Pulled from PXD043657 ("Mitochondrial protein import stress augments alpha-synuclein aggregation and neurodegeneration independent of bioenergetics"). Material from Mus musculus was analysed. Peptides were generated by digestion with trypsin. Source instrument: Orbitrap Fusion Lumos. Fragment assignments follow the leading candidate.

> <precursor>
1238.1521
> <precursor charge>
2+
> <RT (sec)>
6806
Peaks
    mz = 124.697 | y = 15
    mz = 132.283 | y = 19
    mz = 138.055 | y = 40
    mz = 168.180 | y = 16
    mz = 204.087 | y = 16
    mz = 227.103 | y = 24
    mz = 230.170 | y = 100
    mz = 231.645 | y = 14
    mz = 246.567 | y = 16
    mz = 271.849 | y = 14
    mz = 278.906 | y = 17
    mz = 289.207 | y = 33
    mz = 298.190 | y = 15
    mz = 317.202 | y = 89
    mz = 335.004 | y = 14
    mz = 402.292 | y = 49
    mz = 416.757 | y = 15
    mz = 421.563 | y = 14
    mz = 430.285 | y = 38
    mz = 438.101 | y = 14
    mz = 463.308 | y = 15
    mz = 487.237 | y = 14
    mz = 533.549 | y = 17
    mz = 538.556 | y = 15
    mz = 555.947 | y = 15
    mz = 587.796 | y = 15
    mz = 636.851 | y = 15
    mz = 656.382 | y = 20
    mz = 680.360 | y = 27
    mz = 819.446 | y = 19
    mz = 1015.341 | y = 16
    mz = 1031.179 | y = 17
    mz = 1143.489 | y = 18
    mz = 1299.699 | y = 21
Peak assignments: 230.170 = tag ion; 289.207 = a_1; 317.202 = b_1; 402.292 = a_2; 430.285 = b_2; 463.308 = y_2; 656.382 = b_4; 680.360 = y_4; 819.446 = b_5
Top candidate: [+229.1629]-SLPEYLYSSGLLQDC[+57.0215]GSK[+229.1629] (prob. 0.90)
Modified residues: a TMT 6/10/11-plex tag on the N-terminus, carbamidomethylation on C15 and a TMT 6/10/11-plex tag on K18; Error: +5.2 ppm; Explained intensity: 48%; From protein: Acyl-coenzyme A thioesterase MBLAC2 (Mblac2, Q8BL86); Taxon: Mus musculus; Neutral mass: 2474.290 Da